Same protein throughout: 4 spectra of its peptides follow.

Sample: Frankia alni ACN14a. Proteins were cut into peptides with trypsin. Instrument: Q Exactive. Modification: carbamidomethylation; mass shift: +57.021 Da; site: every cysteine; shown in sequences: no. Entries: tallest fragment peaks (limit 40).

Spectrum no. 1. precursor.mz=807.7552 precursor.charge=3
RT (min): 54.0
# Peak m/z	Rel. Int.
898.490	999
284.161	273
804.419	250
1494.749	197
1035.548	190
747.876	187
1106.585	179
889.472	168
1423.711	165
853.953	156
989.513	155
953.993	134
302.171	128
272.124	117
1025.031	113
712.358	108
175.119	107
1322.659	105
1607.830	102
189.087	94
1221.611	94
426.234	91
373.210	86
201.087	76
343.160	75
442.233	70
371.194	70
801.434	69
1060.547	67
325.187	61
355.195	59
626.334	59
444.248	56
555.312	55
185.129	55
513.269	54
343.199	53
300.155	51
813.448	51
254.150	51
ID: TSLAAAEAVIATTDAHPGGVAGWVR, confident
Peak identities: y1 at 175.12, LA internal at 185.13, b2 at 189.09, AE internal at 201.09, AAE internal at 272.12, b3-H2O at 284.16, EAV internal at 300.16, b3 at 302.17, AAAE internal at 343.16, SLAA internal at 343.20, b4-H2O at 355.20, AEAV internal at 371.19, b4 at 373.21, b5-H2O at 426.23, b5 at 444.25, y14++ at 712.36, y15++ at 747.88, y8 at 801.43, y16++ at 804.42, y17++ at 853.95, y18++ at 889.47, y9 at 898.49, y19++ at 953.99, y20++ at 989.51, y21++ at 1025.03, y10 at 1035.55, y22++ at 1060.55, y11 at 1106.59, y12 at 1221.61, y13 at 1322.66, y14 at 1423.71, y15 at 1494.75, y16 at 1607.83

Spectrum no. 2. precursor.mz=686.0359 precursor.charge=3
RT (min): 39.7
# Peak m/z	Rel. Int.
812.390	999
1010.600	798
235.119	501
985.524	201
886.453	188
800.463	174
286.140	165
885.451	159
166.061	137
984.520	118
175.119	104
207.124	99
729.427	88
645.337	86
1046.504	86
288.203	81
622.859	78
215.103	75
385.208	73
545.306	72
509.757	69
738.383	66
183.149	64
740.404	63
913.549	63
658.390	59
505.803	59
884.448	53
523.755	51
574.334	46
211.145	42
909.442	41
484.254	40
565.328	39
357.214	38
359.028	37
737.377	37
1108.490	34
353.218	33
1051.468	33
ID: SAVERGPDPHPLAALGAEIR, confident
Peak identities: y1 at 175.12, PL-CO internal at 183.15, PH-CO internal at 207.12, PL internal at 211.15, PH internal at 235.12, y2 at 288.20, PLAA internal at 353.22, y10++ at 505.80, b10++ at 523.76, y5 at 545.31, y11-H2O++ at 565.33, y11++ at 574.33, y12++ at 622.86, y6 at 658.39, y7 at 729.43, y8 at 800.46, b8 at 812.39, b9 at 909.44, y9 at 913.55, y10 at 1010.60, b10 at 1046.50

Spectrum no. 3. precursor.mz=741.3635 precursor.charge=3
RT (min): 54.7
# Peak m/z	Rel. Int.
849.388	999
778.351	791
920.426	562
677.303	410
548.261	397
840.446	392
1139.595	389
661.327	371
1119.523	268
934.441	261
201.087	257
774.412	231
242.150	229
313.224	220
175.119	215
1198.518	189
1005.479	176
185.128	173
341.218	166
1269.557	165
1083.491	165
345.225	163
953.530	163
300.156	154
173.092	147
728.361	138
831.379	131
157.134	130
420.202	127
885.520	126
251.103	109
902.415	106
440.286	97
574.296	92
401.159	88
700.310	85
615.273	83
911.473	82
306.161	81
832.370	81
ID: LAGVVEGDVLADYAATEQNMR, confident
Peak identities: a2 at 157.13, AT internal at 173.09, y1 at 175.12, b2 at 185.13, b3 at 242.15, LAD internal at 300.16, y2 at 306.16, a4 at 313.22, b4 at 341.22, y3 at 420.20, b5 at 440.29, y4 at 548.26, y5 at 677.30, y6 at 778.35, y7-H2O at 831.38, b9 at 840.45, y7 at 849.39, y8-H2O at 902.42, y8 at 920.43, b10 at 953.53, y9 at 1083.49, b12 at 1139.60, y10 at 1198.52, y11 at 1269.56

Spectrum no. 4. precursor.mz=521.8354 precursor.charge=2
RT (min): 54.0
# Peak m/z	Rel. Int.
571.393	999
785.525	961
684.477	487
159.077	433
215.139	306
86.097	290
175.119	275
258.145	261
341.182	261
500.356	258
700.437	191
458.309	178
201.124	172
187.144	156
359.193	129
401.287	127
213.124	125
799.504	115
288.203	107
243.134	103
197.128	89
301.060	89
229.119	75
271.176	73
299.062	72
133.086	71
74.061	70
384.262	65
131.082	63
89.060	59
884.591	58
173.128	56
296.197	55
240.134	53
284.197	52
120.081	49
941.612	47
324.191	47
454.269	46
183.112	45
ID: TGVTIAVLLR, confident
Peak identities: a1 at 74.06, L/I immonium at 86.10, a2 at 131.08, b2 at 159.08, VT-CO internal at 173.13, y1 at 175.12, VT-H2O internal at 183.11, TI-CO internal at 187.14, TI-H2O internal at 197.13, VT internal at 201.12, TI internal at 215.14, b3-H2O at 240.13, b3 at 258.15, y2-NH3 at 271.18, IAV internal at 284.20, y2 at 288.20, b4-H2O at 341.18, b4 at 359.19, y3-NH3 at 384.26, y3 at 401.29, b5-H2O at 454.27, y4 at 500.36, y5 at 571.39, y6 at 684.48, y7 at 785.53, y8 at 884.59, y9 at 941.61

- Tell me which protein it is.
  Tyrosine specific protein phosphatase (FRAAL1993, Q0RP91).

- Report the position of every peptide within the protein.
  SAVERGPDPHPLAALGAEIR (81-100), TGVTIAVLLR (165-174), LAGVVEGDVLADYAATEQNMR (175-195), TSLAAAEAVIATTDAHPGGVAGWVR (222-246).

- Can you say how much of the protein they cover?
  76 out of 264 residues (29%).